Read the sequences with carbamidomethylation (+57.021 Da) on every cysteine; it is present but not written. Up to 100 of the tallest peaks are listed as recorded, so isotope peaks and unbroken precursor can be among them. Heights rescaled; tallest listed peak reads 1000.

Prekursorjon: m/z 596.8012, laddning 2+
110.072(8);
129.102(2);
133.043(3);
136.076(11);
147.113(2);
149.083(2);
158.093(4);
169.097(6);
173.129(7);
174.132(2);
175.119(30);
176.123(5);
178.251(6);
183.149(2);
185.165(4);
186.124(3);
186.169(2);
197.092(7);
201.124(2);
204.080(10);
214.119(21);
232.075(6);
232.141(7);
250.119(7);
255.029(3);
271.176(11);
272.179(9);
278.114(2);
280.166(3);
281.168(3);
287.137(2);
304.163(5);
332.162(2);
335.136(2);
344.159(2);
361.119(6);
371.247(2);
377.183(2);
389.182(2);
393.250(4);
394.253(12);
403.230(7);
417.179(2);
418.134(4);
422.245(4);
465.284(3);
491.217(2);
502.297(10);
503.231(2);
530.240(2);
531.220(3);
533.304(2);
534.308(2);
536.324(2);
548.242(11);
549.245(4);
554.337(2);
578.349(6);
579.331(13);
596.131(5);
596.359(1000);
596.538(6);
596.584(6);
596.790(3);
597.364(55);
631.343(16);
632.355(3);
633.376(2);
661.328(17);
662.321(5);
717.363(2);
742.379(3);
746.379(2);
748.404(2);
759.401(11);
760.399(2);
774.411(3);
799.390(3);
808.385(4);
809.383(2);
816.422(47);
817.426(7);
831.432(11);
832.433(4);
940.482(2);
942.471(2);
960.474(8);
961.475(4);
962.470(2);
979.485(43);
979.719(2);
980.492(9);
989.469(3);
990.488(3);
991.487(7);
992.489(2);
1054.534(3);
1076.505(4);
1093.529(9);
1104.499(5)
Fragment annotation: y1+ +R = 175.119 | y2+ +E = 304.163 | y3+ +V = 403.230 | y4+ +V = 502.297 | y5+ +E = 631.343 | y6+ +Q = 759.401 | y7+ +G = 816.422 | y8+ +Y = 979.485 | y9+ +N = 1093.529 | b2+ +VN = 214.119 | b3+ +Y = 377.183 | y1-NH3+ = 158.093 | y2-NH3+ = 287.137 | y6-NH3+ = 742.379 | y7-NH3+ = 799.390 | y9-NH3+ = 1076.505 | b2-NH3+ = 197.092 | b4-NH3+ = 417.179 | a2+ = 186.124 | internal-NY-CO = 250.119 | internal-NY = 278.114 | internal-NYG = 335.136 | Imm-Y = 136.076 | y1+ M+1 = 176.123 | y6+ M+1 = 760.399 | y7+ M+1 = 817.426 | y8+ M+1 = 980.492
Candidate peptides:
1) VNYGQEVVER (firm)
PTMs: none
Molecular formula: C51H81N15O18
Error: -0.5 ppm
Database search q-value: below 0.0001
Neutral mass: 1191.588 Da
Looks chimeric with: CAEGILGGSDGR, charge 2, m/z 596.27; its peaks: b2+ = 232.075 | y2+ = 232.141 | b3+ = 361.119 | y5+ = 491.217 | b5+ = 531.220 | y6+ = 548.242 | y7+ = 661.328 | y8+ = 774.411 | y9+ = 831.432 | y10+ = 960.474

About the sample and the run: The sample was taken from Moorella thermoacetica ATCC 39073. Experimental condition: strain: ATCC 39073. Protease for the digest: trypsin. For these measurements the instrument was Orbitrap Fusion Lumos and fragmentation was done by HCD.